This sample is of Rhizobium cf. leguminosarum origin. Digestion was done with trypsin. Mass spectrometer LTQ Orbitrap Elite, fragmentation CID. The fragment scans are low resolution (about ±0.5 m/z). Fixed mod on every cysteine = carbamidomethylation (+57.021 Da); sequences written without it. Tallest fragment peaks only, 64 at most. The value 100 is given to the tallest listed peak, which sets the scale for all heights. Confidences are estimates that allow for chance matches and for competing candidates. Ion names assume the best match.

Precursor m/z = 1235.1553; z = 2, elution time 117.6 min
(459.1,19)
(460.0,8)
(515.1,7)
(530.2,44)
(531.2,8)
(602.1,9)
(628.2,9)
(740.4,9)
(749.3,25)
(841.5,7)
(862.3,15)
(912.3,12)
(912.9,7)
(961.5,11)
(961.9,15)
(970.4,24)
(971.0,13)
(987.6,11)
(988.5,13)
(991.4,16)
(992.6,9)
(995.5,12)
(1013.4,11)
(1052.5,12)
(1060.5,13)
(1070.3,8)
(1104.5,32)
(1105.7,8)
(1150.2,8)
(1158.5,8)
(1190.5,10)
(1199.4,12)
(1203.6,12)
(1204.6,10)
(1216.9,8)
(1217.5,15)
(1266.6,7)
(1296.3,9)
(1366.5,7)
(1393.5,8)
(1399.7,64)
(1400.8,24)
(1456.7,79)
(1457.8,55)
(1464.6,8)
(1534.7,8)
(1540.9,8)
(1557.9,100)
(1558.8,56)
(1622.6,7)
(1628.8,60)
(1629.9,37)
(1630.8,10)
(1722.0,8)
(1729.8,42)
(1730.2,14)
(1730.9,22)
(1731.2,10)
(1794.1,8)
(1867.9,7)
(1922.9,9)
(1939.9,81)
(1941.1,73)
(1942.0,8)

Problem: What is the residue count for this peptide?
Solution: Residue count: 23.

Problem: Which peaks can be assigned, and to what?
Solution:
y4+: 515.1
b5+: 530.2
b5+ 13C: 531.2
y5+: 602.1
b7+: 740.4
y6+: 749.3
b8+: 841.5
y7+: 862.3
b9+: 912.3
y17-H2O++: 912.9
y18-H2O++: 961.5
y18++: 970.4
y8+: 991.4
b10-H2O+: 995.5
b10+: 1013.4
b11-H2O+: 1052.5
b11+: 1070.3
y9+: 1104.5
y22-H2O++: 1190.5
y22++: 1199.4
y10+: 1203.6
y10+ 13C: 1204.6
b13+: 1266.6
y12+: 1399.7
y12+ 13C: 1400.8
y13+: 1456.7
y13+ 13C: 1457.8
y14+: 1557.9
y14+ 13C: 1558.8
y15+: 1628.8
y15+ 13C: 1629.9
y16+: 1729.8
b18+: 1867.9
y18-NH3+: 1922.9
y18+: 1939.9
y18+ 13C: 1941.1

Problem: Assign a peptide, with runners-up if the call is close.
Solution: APFVDPLTATGPVVLEIFSNPER
P(correct): 99%
Also possible: n/a

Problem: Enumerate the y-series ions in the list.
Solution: y4, y5, y6, y7, y8, y9, y10, y12, y13, y14, y15, y16, y18 and y22.

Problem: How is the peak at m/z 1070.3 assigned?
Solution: m/z 1070.3, ion b11+, the first 11 residues (APFVDPLTATG), charge 1+.

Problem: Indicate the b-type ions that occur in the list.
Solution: b5, b7, b8, b9, b10, b11, b13 and b18.

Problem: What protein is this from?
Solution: NmrA family protein (A4A59_21345, A0A154IH83, Rhizobium leguminosarum), residues 187 to 209; the same sequence is also encoded elsewhere (other genes: 14).